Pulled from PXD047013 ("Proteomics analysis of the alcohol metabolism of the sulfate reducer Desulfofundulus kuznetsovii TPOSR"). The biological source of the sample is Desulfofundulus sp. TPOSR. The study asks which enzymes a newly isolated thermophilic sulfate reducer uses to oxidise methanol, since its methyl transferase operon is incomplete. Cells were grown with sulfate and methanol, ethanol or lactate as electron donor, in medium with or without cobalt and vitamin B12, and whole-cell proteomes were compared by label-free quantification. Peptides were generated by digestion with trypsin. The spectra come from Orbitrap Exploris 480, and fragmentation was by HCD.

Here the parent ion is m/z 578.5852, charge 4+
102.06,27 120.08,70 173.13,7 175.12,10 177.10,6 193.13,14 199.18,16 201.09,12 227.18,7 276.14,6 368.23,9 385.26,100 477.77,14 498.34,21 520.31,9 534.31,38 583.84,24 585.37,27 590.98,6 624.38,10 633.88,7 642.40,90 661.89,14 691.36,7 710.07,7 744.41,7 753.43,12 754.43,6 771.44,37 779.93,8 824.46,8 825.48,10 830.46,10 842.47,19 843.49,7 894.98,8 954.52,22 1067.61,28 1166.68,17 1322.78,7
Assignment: LLQNKEVELVVGFAEGSLPLR
Match probability: 99%
Molecular formula: C105H175N27O31 | Calculated monoisotopic mass: 2310.2947 Da | Backbone bonds with an ion: 13 of 20 | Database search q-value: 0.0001
Ion assignments: 385.26 (y3), 642.40 (y6), 120.08 (F immonium), 534.31 (b9++), 771.44 (y7), 1067.61 (b9), 585.37 (y5), 102.06 (E immonium), 583.84 (b10++), 954.52 (b8), 498.34 (y4), 842.47 (y8), 1166.68 (b10), 199.18 (a2), 477.77 (b8++), 661.89 (b12++), 193.13 (y3++), 753.43 (y7-H2O), 201.09 (int(AE)), 624.38 (y6-H2O), 175.12 (y1), 825.48 (b7), 368.23 (y3-NH3), 824.46 (y8-H2O), 1322.78 (b12), 227.18 (b2), 276.14 (int(GFA))